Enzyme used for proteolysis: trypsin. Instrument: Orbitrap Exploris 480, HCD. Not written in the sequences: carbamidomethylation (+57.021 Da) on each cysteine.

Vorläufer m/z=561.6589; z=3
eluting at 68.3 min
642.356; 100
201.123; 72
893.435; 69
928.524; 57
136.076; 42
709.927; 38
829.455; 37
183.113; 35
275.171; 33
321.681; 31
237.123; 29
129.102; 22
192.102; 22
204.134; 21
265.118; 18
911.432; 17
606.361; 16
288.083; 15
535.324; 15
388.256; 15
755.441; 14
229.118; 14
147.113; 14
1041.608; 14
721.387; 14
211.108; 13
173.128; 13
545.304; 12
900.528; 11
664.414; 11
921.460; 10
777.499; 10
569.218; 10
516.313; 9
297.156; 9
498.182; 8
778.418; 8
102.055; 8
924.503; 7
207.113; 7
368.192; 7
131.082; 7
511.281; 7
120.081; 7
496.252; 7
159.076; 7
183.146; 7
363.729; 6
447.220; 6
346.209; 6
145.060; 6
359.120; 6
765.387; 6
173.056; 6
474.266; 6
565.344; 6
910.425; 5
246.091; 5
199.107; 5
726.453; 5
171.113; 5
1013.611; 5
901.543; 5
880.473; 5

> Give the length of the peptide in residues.
15 amino acid residues.

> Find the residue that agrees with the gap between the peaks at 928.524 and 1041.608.
The interval measures 113.084 and matches leucine or isoleucine (L/I), residue mass 113.084.

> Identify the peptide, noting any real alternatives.
#1 YTPRPTLVLPAQAQK (99%)

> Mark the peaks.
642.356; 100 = y6
201.123; 72 = none
893.435; 69 = none
928.524; 57 = b8
136.076; 42 = Imm-Y
709.927; 38 = y13²⁺
829.455; 37 = b7
183.113; 35 = none
275.171; 33 = y2
321.681; 31 = y6²⁺
237.123; 29 = a2
129.102; 22 = y1-H2O
192.102; 22 = none
204.134; 21 = none
265.118; 18 = b2
911.432; 17 = none
606.361; 16 = none
288.083; 15 = none
535.324; 15 = none
388.256; 15 = none
755.441; 14 = y7
229.118; 14 = none
147.113; 14 = y1
1041.608; 14 = b9
721.387; 14 = none
211.108; 13 = none
173.128; 13 = none
545.304; 12 = y5
900.528; 11 = a8
664.414; 11 = PRPTLV internal
921.460; 10 = none
777.499; 10 = none
569.218; 10 = none
516.313; 9 = none
297.156; 9 = PAQ internal
498.182; 8 = none
778.418; 8 = none
102.055; 8 = none
924.503; 7 = none
207.113; 7 = none
368.192; 7 = PAQA internal
131.082; 7 = none
511.281; 7 = none
120.081; 7 = none
496.252; 7 = PAQAQ internal
159.076; 7 = none
183.146; 7 = none
363.729; 6 = none
447.220; 6 = none
346.209; 6 = y3
145.060; 6 = none
359.120; 6 = none
765.387; 6 = none
173.056; 6 = none
474.266; 6 = y4
565.344; 6 = PRPTL internal
910.425; 5 = none
246.091; 5 = none
199.107; 5 = TP internal
726.453; 5 = none
171.113; 5 = TP-CO internal
1013.611; 5 = a9
901.543; 5 = none
880.473; 5 = none

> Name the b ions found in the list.
b2, b7, b8 and b9.

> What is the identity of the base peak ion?
What appears at m/z 642.356 is y6, namely the last 6 residues (PAQAQK), charge 1+.

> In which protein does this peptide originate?
Uncharacterized protein (RL0890, Q1MKW7, Rhizobium johnstonii), residues 106 to 120 (not unique: other genes encoding it, 12).